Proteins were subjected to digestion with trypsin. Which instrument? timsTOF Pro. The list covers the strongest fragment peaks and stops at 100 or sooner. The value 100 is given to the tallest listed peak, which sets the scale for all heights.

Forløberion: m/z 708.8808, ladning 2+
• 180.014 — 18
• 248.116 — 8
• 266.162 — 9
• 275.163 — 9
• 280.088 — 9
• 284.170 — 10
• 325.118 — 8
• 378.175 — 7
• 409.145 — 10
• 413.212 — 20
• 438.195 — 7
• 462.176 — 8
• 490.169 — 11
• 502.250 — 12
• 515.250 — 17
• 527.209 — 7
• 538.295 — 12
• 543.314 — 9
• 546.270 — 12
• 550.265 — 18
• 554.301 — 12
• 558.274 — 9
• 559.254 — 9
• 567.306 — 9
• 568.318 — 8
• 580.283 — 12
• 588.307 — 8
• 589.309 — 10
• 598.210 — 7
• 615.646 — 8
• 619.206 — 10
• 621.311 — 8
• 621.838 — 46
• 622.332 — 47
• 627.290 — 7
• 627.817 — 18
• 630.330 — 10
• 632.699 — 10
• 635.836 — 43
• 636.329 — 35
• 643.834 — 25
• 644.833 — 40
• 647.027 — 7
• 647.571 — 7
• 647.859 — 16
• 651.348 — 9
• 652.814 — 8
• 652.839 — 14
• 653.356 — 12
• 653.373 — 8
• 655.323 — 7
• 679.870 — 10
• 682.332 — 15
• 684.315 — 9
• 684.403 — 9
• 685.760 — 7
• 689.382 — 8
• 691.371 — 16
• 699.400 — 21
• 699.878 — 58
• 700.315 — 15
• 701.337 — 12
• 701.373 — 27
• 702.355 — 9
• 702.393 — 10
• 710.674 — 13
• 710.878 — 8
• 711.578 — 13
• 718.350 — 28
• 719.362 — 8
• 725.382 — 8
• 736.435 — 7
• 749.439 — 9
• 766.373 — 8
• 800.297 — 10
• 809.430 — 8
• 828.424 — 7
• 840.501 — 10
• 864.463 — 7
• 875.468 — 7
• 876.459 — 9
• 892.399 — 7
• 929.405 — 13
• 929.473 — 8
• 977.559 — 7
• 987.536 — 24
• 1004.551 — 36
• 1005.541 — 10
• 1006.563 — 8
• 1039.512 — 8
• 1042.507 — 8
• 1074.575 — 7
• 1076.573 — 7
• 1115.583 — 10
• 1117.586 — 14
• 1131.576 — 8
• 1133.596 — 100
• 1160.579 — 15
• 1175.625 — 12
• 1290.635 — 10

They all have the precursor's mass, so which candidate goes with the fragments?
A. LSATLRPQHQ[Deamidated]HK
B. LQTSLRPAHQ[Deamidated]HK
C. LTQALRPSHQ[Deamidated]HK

Candidate B.

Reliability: confident
Marked peaks:
266.162	y2-H2O
284.170	y2
413.212	y3
543.314	b5
550.265	y4
567.306	b10^2
588.307	y10^2
621.311	y5
635.836	b11^2
643.834	y11-NH3^2
699.400	b6
699.878	precursor-H2O^2
701.337	y6-NH3
718.350	y6
987.536	y8
1004.551	b9
1074.575	y9
1115.583	b10-H2O
1133.596	b10
1175.625	y10